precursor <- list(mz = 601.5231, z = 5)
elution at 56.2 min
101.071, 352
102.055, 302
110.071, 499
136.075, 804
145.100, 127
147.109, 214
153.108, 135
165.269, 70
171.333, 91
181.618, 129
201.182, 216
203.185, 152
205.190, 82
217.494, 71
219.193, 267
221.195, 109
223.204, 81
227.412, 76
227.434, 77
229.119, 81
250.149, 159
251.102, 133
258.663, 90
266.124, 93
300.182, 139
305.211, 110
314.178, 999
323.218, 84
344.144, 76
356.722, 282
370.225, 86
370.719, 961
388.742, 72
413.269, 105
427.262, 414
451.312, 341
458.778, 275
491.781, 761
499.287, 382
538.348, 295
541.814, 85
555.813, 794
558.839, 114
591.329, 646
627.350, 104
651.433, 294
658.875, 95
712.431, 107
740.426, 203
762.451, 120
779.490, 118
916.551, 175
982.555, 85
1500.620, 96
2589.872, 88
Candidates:
1) [iTRAQ8plex]-H[Carbamidomethyl]QILEQAVEDYAETVHQLSK[iTRAQ8plex] (confidence 0.90)
Modifications: an iTRAQ 8-plex tag on the N-terminus, carbamidomethylation on H1 and an iTRAQ 8-plex tag on K20
Theoretical neutral mass: 3002.5923 Da
Precursor mass error: -4.4 ppm
Share of listed intensity explained: 75%
Protein match: Spectrin beta chain (SPTBN1, A0A8C2XT25)
Position in protein: 1670-1689
Species: Capra hircus
Measured neutral mass: 3002.579 Da
Stretches of unproven order: V8-Y11, A12-E13, T14-V15
Fragment assignments:
ion	m/z
Q immonium	101.071
E immonium	102.055
H immonium	110.071
Y immonium	136.075
internal VE	229.119
b1++	250.149
internal HQ	266.124
cleaved tag	305.211
b2++	314.178
internal VED	344.144
b3++	370.719
b4++	427.262
y1	451.312
y5++	458.778
b5++	491.781
b1	499.287
y2	538.348
b6++	555.813
y7++	558.839
b7++	591.329
b2	627.350
y3	651.433
y9++	658.875
a3	712.431
b3	740.426
y4	779.490
y5	916.551
b5	982.555

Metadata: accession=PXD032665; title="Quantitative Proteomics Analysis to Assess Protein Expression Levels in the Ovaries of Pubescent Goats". The specimen is from Capra hircus. The sample: strain: Anhui white goat; material: ovary; itraq mix: prepubertal and pubertal ovaries. The proteins had been digested by trypsin. MS/MS acquired on Q Exactive HF.